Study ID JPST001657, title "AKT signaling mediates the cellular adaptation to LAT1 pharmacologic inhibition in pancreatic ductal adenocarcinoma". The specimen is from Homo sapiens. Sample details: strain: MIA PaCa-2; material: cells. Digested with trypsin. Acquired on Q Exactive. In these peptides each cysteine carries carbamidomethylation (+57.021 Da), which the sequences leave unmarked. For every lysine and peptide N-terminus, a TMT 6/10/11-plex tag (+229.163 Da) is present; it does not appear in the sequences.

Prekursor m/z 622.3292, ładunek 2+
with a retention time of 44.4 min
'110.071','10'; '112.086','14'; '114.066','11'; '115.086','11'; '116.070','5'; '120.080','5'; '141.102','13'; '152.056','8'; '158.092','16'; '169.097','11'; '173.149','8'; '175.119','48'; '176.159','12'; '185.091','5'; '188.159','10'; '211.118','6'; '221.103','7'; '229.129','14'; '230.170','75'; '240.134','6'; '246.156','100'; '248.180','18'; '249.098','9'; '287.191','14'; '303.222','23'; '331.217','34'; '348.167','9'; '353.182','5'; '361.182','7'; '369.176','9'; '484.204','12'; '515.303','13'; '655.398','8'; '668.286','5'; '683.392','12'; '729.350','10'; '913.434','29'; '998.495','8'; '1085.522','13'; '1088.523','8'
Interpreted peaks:
- 175.119: y1
- 246.156: y2
- 361.182: y3
- 729.350: y7
- 913.434: y9
- 331.217: b1
- 515.303: b3
- 683.392: b5
- 998.495: b8
- 158.092: y1-NH3
- 229.129: y2-NH3
- 303.222: a1
- 655.398: a5
- 141.102: internal-PA-CO
- 169.097: internal-PA
- 185.091: internal-PS
- 240.134: internal-PAA
- 353.182: internal-PSPA
- 369.176: internal-PAAE
- 484.204: internal-PAAED
- 112.086: immonium R-NH3
- 230.170: cleaved tag
Top hit: TPSPAAEDAR (confidence 99%)
Modified residues: only the fixed ones
Molecular formula: C49[13C]4H87N14[15N]O19
Theoretical neutral mass: 1242.6407 Da
Intensity explained: 73%
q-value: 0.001
Protein match: Symplekin (SYMPK, Q92797)
Protein's organism: Homo sapiens